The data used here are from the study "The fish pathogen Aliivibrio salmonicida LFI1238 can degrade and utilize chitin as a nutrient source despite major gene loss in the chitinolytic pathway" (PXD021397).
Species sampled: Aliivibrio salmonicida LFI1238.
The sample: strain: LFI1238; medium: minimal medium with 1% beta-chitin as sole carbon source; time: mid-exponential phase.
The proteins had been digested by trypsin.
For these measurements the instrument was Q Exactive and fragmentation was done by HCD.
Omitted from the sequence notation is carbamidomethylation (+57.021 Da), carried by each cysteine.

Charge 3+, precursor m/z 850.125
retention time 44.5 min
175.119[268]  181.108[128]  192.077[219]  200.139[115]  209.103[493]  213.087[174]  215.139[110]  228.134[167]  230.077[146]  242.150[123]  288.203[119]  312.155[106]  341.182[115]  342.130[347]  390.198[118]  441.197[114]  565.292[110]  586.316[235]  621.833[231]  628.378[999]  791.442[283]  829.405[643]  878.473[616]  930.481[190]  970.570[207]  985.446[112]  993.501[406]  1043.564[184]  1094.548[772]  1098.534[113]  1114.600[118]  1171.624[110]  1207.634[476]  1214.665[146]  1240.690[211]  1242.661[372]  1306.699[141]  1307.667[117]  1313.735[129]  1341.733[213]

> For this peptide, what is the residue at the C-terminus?
Arginine (R).

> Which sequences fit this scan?
#1 VFNDRGQLLAGAVLTDSYPSGVIR: 99%

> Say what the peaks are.
y_6 at 628.38, y_10 at 1094.55, y_8 at 878.47, y_11 at 1207.63, y_9 at 993.50, b_12 at 1242.66, y_7 at 791.44, y_1 at 175.12, b_11^2 at 586.32, b_12^2 at 621.83, b_13 at 1341.73, b_8 at 930.48, b_9 at 1043.56, internal-GAV at 228.13, a_12 at 1214.67, internal-ND at 230.08, y_12 at 1306.70, a_13 at 1313.74, internal-QL at 242.15, y_2 at 288.20, b_10 at 1114.60, internal-PSGV at 341.18, internal-LT at 215.14, b_11 at 1171.62

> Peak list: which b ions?
b8, b9, b10, b11, b12 and b13.

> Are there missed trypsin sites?
Missed after R5; count 1.

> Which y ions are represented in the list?
y1, y2, y6, y7, y8, y9, y10, y11 and y12.

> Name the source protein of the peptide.
Trimethylamine-N-oxide reductase (torA, B6ES41), residues 729 to 752.